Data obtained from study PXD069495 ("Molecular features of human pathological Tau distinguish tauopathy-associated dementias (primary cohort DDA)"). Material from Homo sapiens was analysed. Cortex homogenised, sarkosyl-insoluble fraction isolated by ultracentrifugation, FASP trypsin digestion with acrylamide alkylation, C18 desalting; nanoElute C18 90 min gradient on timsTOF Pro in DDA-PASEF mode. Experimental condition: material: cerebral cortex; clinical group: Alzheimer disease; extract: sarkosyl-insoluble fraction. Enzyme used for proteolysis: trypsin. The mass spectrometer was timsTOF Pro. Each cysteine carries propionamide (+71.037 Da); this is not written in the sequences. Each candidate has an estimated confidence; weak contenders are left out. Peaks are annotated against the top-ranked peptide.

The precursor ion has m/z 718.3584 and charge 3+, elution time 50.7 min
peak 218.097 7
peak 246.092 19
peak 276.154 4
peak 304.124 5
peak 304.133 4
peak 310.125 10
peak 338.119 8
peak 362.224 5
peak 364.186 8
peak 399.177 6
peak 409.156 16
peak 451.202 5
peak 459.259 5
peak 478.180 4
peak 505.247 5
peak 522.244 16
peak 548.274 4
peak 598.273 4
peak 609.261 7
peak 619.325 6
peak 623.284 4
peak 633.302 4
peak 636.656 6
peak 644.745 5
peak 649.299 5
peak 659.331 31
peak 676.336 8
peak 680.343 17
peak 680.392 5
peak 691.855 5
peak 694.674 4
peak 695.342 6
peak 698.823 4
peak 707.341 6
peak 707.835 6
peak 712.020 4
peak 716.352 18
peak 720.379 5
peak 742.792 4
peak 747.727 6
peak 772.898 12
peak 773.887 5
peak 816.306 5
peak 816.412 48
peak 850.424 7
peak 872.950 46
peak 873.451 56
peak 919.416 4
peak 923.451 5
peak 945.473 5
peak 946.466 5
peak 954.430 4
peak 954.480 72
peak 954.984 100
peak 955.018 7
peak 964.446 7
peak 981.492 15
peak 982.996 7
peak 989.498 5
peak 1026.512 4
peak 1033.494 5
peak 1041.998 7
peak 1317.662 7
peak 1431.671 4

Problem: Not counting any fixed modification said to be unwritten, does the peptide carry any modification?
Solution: Modifications to report: none.

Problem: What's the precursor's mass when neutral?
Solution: With 1.00728 as the proton mass, (m/z − 1.00728) × 3 = 2152.053 Da.

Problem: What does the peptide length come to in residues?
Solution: Residue count: 18.

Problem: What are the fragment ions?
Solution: y2+ at 276.154; y5+ at 619.325; y6+ at 720.379; y8+ at 964.446; y11+ at 1317.662; y11++ at 659.331; y12+ at 1431.671; y12++ at 716.352; y13++ at 772.898; y14++ at 816.412; y15++ at 872.950; y16++ at 954.480; y16+++ at 636.656; y17+++ at 694.674; b2+ at 246.092; b3+ at 409.156; b4+ at 522.244; b5+ at 609.261; y12-H2O++ at 707.341; y12-NH3++ at 707.835; y16-H2O++ at 945.473; a2+ at 218.097; int(CY-CO) at 310.125; int(CY) at 338.119; int(YLS) at 364.186; int(CYL) at 451.202; y15++ iso1 at 873.451; y16++ iso1 at 954.984

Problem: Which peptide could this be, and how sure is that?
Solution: ACYLSINPQKDETLETEK (99%)